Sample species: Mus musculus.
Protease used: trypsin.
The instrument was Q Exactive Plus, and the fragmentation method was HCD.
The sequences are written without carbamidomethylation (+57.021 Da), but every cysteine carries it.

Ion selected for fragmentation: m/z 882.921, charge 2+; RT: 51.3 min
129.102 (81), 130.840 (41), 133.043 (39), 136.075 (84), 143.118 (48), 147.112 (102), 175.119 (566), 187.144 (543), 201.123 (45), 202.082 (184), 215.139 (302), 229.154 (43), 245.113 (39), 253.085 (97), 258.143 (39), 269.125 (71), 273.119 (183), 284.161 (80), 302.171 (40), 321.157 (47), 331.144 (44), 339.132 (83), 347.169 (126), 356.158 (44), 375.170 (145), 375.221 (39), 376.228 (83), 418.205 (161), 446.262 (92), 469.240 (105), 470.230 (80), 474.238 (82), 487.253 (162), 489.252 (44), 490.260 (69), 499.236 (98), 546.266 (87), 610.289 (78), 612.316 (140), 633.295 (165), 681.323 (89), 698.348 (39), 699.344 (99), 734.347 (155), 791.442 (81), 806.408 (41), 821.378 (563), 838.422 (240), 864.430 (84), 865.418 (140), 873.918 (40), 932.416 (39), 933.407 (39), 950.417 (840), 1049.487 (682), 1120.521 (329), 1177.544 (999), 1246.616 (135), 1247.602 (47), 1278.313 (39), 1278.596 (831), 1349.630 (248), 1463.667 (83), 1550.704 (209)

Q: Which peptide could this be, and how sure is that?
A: TLSNATGAVESTSQAGDR
Est. probability: 0.99

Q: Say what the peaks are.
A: {"175.119": "y1", "187.144": "a2", "201.123": "internal LS", "202.082": "internal SN", "215.139": "b2", "273.119": "y2-NH3", "284.161": "b3-H2O", "302.171": "b3", "347.169": "y3", "418.205": "y4", "469.240": "b5-H2O", "470.230": "b5-NH3", "487.253": "b5", "546.266": "y5", "633.295": "y6", "698.348": "b8-H2O", "734.347": "y7", "821.378": "y8", "873.918": "parent-H2O++", "932.416": "y9-H2O", "950.417": "y9", "1049.487": "y10", "1120.521": "y11", "1177.544": "y12", "1278.596": "y13", "1349.630": "y14", "1463.667": "y15", "1550.704": "y16"}